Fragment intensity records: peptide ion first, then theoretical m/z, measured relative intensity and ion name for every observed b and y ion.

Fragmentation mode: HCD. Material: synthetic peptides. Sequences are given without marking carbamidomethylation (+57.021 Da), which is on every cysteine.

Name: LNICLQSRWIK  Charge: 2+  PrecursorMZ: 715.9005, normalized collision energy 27
	147.113 410 y1
	228.134 999 b2
	260.197 154 y2
	341.218 241 b3
	446.276 107 y3
	493.266 219 b8^2+
	501.249 144 b4
	545.795 245 y8^2+
	586.306 238 b9^2+
	602.337 739 y9^2+
	614.333 73 b5
	642.848 102 b10^2+
	659.358 525 y10^2+
	689.409 318 y5
	742.392 52 b6
	817.468 369 y6
	829.424 15 b7
	930.552 371 y7
	985.525 214 b8
	1090.583 590 y8
	1171.604 250 b9
	1203.667 218 y9
	1284.688 363 b10
	1317.710 14 y10

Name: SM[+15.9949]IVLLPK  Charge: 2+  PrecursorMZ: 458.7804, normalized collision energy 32
	147.113 458 y1
	235.075 493 b2
	244.166 999 y2
	348.159 140 b3
	357.250 189 y3
	447.227 139 b4
	470.334 102 y4
	560.311 90 b5
	569.402 276 y5
	682.486 475 y6

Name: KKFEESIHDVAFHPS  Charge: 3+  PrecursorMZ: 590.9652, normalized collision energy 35
	106.050 21 y1
	129.102 531 b2^2+
	203.103 999 y2
	257.197 62 b2
	340.162 65 y3
	404.266 14 b3
	455.214 74 y8^2+
	487.230 15 y4
	500.267 28 b8^2+
	511.756 4 y9^2+
	533.308 10 b4
	555.272 12 y10^2+
	557.780 105 b9^2+
	607.314 51 b10^2+
	619.794 10 y11^2+
	642.833 90 b11^2+
	657.336 33 y6
	662.351 11 b5
	684.315 11 y12^2+
	716.367 28 b12^2+
	749.383 20 b6
	757.849 31 y13^2+
	772.362 41 y7
	784.896 18 b13^2+
	821.897 15 y14^2+
	862.467 28 b7
	909.421 29 y8
	999.526 4 b8
	1022.505 3 y9
	1109.537 5 y10
	1114.553 6 b9
	1213.621 4 b10
	1284.658 8 b11